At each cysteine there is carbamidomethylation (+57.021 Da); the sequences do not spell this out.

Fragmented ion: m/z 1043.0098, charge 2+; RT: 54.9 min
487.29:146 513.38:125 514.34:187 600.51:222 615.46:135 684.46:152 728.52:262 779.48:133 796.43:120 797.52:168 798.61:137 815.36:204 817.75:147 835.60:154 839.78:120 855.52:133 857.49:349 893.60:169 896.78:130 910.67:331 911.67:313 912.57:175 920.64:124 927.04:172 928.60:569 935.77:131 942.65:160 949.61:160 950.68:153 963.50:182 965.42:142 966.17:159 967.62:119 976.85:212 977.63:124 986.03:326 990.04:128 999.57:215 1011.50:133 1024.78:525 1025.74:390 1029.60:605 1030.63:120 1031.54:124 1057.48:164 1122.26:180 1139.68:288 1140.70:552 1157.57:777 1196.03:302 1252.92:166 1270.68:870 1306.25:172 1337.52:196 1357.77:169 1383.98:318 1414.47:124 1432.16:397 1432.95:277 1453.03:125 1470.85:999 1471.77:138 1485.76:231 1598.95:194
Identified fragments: y4 487.29 | y5 600.51 | b6 615.46 | b7-H2O 684.46 | y7 728.52 | b8-H2O 797.52 | b8 815.36 | y8 857.49 | b9-H2O 910.67 | y9 or b9 928.60 | y18++ 942.65 | y19++ 986.03 | y10-H2O 1011.50 | y10 1029.60 | y10 M+1 1030.63 | b11-H2O or y11-H2O 1139.68 | b11-NH3 or y11-NH3 1140.70 | y11 1157.57 | y12 1270.68 | b13 1357.77 | y13 1383.98 | y14 1470.85 | y14 M+1 1471.77 | b15 1485.76 | b16 1598.95
Suggested sequence: NSQDGISLIQTAEGALTETH, very high, 99%
Mods: none
Molecular formula: C86H141N25O35
Monoisotopic mass: 2084.0022 Da
Precursor error: +1.4 ppm
Bonds covered: 11 of 19
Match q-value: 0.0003
Source protein: Flagellin (hag, P02968)
Specificity: one end was not made by the enzyme

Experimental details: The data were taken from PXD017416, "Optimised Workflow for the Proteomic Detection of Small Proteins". The sample material stems from Bacillus subtilis subsp. subtilis str. 168. Sample details: strain: 168 trp+; material: cells (intracellular proteins); extract: Arg-C digest; method: LTQ Orbitrap Elite, CID. Precursor fragmentation: CID. Expect fragment mass errors of up to 0.5 m/z.